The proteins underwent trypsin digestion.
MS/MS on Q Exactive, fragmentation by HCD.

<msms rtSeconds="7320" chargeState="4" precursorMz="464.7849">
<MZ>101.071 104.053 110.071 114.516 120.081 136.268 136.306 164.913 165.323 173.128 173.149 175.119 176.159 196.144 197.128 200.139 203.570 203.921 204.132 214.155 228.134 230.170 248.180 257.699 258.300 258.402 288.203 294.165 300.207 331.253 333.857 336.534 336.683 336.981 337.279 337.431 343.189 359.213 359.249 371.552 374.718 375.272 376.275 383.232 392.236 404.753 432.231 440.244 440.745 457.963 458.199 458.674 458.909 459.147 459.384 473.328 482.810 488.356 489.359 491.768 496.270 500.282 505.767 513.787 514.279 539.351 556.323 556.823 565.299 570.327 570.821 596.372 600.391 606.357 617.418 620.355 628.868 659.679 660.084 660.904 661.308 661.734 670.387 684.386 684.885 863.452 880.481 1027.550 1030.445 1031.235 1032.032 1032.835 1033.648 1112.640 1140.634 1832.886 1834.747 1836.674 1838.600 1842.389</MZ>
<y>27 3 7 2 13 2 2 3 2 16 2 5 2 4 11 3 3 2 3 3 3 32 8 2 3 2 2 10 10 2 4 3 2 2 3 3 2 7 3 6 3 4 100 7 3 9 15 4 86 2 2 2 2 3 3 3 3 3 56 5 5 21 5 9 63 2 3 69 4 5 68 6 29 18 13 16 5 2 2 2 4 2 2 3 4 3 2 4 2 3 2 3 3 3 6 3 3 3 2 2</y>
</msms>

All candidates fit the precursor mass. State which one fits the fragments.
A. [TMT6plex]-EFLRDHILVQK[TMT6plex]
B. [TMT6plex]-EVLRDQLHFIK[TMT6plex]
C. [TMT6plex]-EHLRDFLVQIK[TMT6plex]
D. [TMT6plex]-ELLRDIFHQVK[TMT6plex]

Answer: C, [TMT6plex]-EHLRDFLVQIK[TMT6plex]. b and y ions matched: 7 for A, 4 for B, 16 for C and 2 for D.

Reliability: high, 99%
Peak annotations: y1 376.275, y2 489.359, y3 617.418, b1 359.213, b2 496.270, b4 2+ 383.232, b5 880.481, b5 2+ 440.745, b5 3+ 294.165, b6 1027.550, b6 2+ 514.279, b6 3+ 343.189, b7 1140.634, b7 2+ 570.821, b8 2+ 620.355, b9 2+ 684.386, y1-NH3 359.249, y3-NH3 600.391, b4-NH3 2+ 374.718, b5-NH3 863.452, b5-NH3 2+ 432.231, b6-NH3 2+ 505.767, a7 1112.640, int. VQ-CO 200.139, int. VQ 228.134, imm. Q 101.071, imm. H 110.071, imm. F 120.081, tag ion 230.170, b9 2+ M+1 684.885